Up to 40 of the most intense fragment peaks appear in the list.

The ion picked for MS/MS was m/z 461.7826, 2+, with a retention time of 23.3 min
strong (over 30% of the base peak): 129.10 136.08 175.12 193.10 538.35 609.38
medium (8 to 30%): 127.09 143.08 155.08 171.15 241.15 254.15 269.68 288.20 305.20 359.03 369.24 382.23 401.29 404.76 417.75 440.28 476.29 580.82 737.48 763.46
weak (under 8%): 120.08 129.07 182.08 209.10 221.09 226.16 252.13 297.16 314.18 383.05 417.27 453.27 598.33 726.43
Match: none found
Neutral mass: 921.551 Da

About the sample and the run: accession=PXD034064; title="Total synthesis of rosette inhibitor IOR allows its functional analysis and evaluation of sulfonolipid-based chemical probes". The enzyme used for digestion was trypsin.